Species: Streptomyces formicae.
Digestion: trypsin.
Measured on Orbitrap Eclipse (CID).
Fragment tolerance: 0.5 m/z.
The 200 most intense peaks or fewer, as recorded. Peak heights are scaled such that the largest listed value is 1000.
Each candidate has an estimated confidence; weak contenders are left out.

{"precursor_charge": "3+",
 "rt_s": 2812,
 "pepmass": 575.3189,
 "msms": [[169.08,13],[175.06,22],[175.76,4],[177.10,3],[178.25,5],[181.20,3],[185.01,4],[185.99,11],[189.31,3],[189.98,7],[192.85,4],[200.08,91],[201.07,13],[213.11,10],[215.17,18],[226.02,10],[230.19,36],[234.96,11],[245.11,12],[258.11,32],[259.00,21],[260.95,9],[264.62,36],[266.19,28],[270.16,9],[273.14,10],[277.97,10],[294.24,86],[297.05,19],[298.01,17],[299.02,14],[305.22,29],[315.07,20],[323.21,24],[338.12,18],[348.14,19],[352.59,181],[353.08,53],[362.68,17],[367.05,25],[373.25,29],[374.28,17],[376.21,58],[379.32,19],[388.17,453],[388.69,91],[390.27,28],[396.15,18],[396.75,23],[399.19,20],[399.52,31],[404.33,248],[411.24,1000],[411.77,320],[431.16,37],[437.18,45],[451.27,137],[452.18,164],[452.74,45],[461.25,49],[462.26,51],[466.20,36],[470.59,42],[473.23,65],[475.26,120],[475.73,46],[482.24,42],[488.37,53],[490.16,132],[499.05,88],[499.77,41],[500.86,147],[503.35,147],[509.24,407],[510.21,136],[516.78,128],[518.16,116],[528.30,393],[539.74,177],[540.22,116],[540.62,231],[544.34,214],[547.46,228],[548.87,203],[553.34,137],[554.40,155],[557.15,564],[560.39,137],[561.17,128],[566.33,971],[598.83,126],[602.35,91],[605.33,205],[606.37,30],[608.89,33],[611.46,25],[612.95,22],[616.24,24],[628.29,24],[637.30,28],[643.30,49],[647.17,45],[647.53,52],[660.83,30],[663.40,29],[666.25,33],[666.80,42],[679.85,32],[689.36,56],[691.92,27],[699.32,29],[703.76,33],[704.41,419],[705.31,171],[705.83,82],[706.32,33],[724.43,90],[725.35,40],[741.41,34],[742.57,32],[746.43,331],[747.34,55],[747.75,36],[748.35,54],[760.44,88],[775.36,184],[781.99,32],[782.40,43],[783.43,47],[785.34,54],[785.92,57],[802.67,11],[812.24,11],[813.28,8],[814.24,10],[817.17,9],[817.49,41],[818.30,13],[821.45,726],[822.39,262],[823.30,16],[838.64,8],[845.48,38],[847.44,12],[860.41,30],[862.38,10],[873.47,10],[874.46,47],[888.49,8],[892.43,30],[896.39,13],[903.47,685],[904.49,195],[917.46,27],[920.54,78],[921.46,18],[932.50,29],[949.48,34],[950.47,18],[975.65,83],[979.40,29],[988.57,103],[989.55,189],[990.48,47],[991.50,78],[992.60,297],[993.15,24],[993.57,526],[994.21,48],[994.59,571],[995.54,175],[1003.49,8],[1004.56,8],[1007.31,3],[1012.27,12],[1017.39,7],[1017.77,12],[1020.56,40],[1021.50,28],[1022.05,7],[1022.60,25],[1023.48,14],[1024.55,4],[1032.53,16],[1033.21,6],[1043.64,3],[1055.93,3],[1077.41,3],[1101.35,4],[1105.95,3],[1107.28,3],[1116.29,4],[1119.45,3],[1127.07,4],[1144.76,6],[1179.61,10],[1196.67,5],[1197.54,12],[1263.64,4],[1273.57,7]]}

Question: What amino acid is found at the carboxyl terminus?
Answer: Arginine, R.

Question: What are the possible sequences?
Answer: [+304.2071]-GDAGVAQPPVPQQR - near certain, 99%

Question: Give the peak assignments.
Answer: y7²⁺ 411.24, y7 821.45, b7 903.47, b6²⁺ 388.17, b5 704.41, y4 528.30, y7 M+1 822.39, b4 605.33, b7 M+1 904.49, b6 or b13²⁺ 775.36, b5 M+1 705.31, b7²⁺ 452.18, b8²⁺ 500.86, y10²⁺ 560.39, b10²⁺ 598.83, y8²⁺ 475.26, y6 724.43, y6 M+1 725.35, y9 1020.56, y3 431.16, y8 949.48, b4 M+1 606.37, y9 M+1 1021.50, y1 175.06, y8 M+1 950.47

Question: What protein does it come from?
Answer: histidine kinase (KY5_5722c, A0A291QG21), residues 857 to 870.

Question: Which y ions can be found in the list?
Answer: y1, y3, y4, y6, y7, y8, y9 and y10.